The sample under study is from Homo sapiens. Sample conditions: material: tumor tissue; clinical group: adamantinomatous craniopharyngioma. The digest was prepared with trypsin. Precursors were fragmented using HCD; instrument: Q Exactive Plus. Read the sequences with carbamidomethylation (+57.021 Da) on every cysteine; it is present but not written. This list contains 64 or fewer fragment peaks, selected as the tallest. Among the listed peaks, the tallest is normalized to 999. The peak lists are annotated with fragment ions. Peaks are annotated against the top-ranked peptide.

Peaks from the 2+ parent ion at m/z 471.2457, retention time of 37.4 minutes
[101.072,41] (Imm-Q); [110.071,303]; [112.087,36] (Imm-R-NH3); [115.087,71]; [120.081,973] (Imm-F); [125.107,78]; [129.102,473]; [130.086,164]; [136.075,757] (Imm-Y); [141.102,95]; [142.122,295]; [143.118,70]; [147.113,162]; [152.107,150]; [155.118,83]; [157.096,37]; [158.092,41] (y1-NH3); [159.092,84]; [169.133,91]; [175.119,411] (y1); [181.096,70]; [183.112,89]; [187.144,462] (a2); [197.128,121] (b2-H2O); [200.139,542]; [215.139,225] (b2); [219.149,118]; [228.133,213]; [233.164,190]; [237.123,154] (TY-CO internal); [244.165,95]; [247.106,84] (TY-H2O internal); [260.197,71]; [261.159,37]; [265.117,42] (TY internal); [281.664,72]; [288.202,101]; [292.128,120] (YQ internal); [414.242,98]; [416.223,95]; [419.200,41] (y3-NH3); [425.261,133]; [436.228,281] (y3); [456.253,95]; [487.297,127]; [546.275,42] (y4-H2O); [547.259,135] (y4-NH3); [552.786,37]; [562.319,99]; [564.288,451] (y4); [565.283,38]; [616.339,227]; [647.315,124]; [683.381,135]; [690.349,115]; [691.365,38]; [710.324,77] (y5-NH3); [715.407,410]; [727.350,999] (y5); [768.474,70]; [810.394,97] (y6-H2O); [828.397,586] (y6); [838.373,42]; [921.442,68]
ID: LTYQNFR
How sure: firm
Could also be: none found
Modifications: none
Molecular formula: C43H64N12O12
Calculated mass: 940.4767 Da
Matched intensity: 52%
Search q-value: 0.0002
Neutral mass: 940.477 Da
Stretches of unproven order: N5-F6